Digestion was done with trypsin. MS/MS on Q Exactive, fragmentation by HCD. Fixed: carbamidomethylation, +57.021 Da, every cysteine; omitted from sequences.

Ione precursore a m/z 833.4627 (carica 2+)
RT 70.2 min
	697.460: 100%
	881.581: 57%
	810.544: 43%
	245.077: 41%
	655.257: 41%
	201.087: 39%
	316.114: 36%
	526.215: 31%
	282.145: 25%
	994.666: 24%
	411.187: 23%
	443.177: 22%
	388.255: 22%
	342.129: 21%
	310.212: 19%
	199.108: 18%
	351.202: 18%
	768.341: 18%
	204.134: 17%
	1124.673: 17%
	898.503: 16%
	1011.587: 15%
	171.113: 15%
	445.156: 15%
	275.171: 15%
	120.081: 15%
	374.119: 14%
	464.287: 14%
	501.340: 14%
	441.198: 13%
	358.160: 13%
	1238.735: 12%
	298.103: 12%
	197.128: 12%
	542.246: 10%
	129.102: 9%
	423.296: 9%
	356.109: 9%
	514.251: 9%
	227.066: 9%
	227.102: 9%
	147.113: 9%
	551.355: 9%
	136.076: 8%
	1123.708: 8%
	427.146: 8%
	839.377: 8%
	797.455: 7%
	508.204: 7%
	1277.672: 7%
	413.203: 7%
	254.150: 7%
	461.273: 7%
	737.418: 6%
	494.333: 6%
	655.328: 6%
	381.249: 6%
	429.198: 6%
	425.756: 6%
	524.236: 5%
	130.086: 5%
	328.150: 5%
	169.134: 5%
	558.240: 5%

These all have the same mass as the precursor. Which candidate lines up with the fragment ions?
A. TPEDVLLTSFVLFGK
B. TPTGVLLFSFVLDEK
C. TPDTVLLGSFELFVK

(A)

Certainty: very strong, 99%
Peak labels: 120.08: imm(F), 129.10: y1-H2O, 130.09: y1-NH3, 147.11: y1, 171.11: a2, 199.11: b2, 204.13: y2, 328.15: b3, 342.13: int(PED), 351.20: y3, 441.20: int(PEDV), 443.18: b4, 464.29: y4, 514.25: a5, 524.24: b5-H2O, 542.25: b5, 655.33: b6, 797.46: y7, 898.50: y8, 1011.59: y9, 1124.67: y10